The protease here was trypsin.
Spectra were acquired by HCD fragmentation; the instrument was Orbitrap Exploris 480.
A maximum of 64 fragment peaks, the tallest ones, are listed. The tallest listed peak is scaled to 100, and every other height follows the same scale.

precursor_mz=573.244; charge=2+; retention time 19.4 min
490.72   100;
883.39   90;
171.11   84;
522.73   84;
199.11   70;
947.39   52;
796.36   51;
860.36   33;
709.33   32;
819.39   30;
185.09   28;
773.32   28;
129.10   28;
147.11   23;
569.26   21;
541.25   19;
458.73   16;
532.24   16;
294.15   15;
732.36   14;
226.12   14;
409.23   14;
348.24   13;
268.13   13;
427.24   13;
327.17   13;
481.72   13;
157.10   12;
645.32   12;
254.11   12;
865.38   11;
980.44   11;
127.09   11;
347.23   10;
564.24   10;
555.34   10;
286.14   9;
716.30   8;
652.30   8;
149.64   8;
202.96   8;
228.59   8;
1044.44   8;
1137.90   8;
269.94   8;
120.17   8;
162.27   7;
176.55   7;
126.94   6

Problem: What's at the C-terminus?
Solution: It is lysine (K).

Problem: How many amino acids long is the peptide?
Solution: 11 residues long.

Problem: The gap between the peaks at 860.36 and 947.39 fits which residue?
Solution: Here the gap is 87.03, a match for serine (S) with its residue mass of 87.03.

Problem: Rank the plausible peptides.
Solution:
1) TPSSGM(ox)SSTM(ox)K - firm

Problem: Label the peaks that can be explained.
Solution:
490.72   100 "y(10)-CH4SO 2+";
883.39   90 "y(9)-CH4SO";
171.11   84 "a(2)";
522.73   84 "y(10) 2+";
199.11   70 "b(2)";
947.39   52 "y(9)";
796.36   51 "y(8)-CH4SO";
860.36   33 "y(8)";
709.33   32 "y(7)-CH4SO";
819.39   30 "unassigned";
185.09   28 "internal PS";
773.32   28 "y(7)";
129.10   28 "y(1)-H2O";
147.11   23 "y(1)";
569.26   21 "y(5)";
541.25   19 "prec-CH4SO 2+";
458.73   16 "unassigned";
532.24   16 "unassigned";
294.15   15 "y(2)";
732.36   14 "unassigned";
226.12   14 "unassigned";
409.23   14 "unassigned";
348.24   13 "unassigned";
268.13   13 "b(3)-H2O";
427.24   13 "unassigned";
327.17   13 "unassigned";
481.72   13 "unassigned";
157.10   12 "internal PS-CO";
645.32   12 "unassigned";
254.11   12 "unassigned";
865.38   11 "unassigned";
980.44   11 "y(10)-CH4SO";
127.09   11 "unassigned";
347.23   10 "unassigned";
564.24   10 "prec-H2O 2+";
555.34   10 "unassigned";
286.14   9 "b(3)";
716.30   8 "y(6)";
652.30   8 "y(6)-CH4SO";
149.64   8 "unassigned";
202.96   8 "unassigned";
228.59   8 "unassigned";
1044.44   8 "y(10)";
1137.90   8 "unassigned";
269.94   8 "unassigned";
120.17   8 "unassigned";
162.27   7 "unassigned";
176.55   7 "unassigned";
126.94   6 "unassigned"

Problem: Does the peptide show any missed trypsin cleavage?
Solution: There are none.

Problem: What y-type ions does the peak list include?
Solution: y1, y2, y5, y6, y7, y8, y9 and y10.